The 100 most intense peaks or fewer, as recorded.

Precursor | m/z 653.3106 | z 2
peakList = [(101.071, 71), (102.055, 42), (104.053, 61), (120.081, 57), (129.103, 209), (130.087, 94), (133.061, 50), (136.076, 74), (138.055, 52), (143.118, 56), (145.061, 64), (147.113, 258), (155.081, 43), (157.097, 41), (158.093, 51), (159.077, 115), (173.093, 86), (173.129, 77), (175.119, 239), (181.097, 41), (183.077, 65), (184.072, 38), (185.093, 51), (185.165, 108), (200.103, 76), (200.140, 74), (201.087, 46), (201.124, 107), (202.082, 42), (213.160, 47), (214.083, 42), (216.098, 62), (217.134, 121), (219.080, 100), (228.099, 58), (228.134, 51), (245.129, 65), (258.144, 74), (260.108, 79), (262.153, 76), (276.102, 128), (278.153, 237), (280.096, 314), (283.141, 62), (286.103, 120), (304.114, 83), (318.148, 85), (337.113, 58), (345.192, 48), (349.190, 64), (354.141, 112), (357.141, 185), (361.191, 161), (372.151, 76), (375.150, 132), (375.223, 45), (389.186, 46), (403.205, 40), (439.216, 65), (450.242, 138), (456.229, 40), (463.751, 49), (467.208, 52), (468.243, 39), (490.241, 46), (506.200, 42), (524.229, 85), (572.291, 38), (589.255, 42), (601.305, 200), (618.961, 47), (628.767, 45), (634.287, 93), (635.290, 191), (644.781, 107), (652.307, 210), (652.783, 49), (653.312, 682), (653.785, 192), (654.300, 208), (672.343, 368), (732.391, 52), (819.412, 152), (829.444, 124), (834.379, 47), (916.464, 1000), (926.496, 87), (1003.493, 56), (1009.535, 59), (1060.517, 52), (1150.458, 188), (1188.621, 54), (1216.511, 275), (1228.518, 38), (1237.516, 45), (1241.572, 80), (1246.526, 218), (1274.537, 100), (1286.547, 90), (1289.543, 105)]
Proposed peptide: TGSGSPFAGNSPAR
P(correct): 0.99
Alternative assignments: nothing close
Modified residues: none | Molecular formula: C54H84N18O20 | Calculated monoisotopic mass: 1304.6109 Da | Mass error: -3.3 ppm | Matched intensity: 30% | Backbone bonds with an ion: 8 of 13 | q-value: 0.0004 | Protein match: Zinc finger CCCH domain-containing protein 4 (ZC3H4, Q9UPT8) | Position in protein: 1265-1278 | Residues whose order the peaks leave open: T1-G2, G9-A13
Ions assigned: 916.464 -> y9, 653.312 -> precursor^2, 672.343 -> y7, 175.119 -> y1, 601.305 -> y6, 819.412 -> y8, 159.077 -> b2, 634.287 -> b7, 372.151 -> b5-H2O, 228.099 -> b3-H2O, 120.081 -> F immonium, 1003.493 -> y10, 1060.517 -> y11, 158.093 -> y1-NH3, 202.082 -> int. GSG, 184.072 -> int. GSG-H2O

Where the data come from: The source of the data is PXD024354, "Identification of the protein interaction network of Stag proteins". The origin of the sample is Homo sapiens. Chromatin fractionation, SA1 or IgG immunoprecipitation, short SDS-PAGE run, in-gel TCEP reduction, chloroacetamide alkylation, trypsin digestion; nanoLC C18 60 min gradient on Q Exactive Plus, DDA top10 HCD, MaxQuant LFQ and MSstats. Conditions of this sample: strain: HCT116 RAD21-mAID-mClover OsTIR1; material: chromatin-bound protein immunoprecipitate. The protease here was trypsin. Fragment m/z values are singly charged equivalents where a charge could be assigned, and as recorded otherwise.